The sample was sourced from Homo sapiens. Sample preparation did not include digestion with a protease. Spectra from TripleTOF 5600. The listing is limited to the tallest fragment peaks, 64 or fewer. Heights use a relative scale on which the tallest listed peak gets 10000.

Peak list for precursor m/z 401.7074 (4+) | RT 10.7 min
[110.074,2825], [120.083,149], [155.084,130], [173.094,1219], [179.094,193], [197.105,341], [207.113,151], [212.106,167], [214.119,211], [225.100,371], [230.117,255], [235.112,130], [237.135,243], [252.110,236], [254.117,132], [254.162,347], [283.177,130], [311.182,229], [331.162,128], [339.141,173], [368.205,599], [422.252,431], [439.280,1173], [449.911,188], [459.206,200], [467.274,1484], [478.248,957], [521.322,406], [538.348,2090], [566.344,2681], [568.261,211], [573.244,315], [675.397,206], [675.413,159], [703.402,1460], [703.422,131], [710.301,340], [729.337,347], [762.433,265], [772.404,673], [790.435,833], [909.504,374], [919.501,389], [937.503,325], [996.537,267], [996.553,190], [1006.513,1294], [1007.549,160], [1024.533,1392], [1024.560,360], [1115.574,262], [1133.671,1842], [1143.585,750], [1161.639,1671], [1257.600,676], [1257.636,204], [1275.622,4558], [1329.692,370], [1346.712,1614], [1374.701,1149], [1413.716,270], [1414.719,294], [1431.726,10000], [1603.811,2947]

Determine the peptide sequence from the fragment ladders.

The precursor's neutral mass is 1602.800 Da, given m/z 401.7074 and charge 4+.

b ions read from the N-terminal end; the starting point is a proton (1.007):
b2 254.162: +253.155 = a gap that fits P + R (order open)
b3 311.182: +57.020 = G
b4 368.205: +57.023 = G
b5 467.274: +99.069 = V
b6 566.344: +99.070 = V
b7 703.402: +137.058 = H
b8 790.435: +87.033 = S
b9 937.503: +147.068 = F
b10 1024.533: +87.030 = S
b12 1275.622: +251.089 = a gap that fits H + N (order open)
b13 1374.701: +99.079 = V
b14 1431.726: +57.025 = G
From the end of the b ladder to the whole peptide (MH+, less water): 154.07 = a gap that fits G + P (order open)

These steps get as far as [253.155 Da]GGVVHSFS[251.089 Da]VG[154.07 Da], leaving the gaps open.

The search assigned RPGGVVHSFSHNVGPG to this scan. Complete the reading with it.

The gap of 253.155 is RP, calculated 253.154.
The gap of 251.089 is HN, calculated 251.102.
The gap of 154.07 is PG, calculated 154.074.
Peptide mass: 1602.802 Da (calculated).

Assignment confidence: 99%
Matched peaks:
110.074,Imm-H
120.083,Imm-F
173.094,y2
197.105,int(HS-CO)
214.119,int(NV)
225.100,int(HS)
230.117,y3
237.135,b2-NH3
252.110,int(HN)
254.162,b2
311.182,b3
339.141,int(SHN)
368.205,b4
439.280,a5
467.274,b5
538.348,a6
566.344,b6
703.402,b7
790.435,b8
909.504,a9
919.501,b9-H2O
937.503,b9
996.537,a10
1006.513,b10-H2O
1024.533,b10
1143.585,b11-H2O
1257.636,b12-H2O
1275.622,b12
1346.712,a13
1374.701,b13
1413.716,b14-H2O
1414.719,b14-NH3
1431.726,b14
1603.811,parent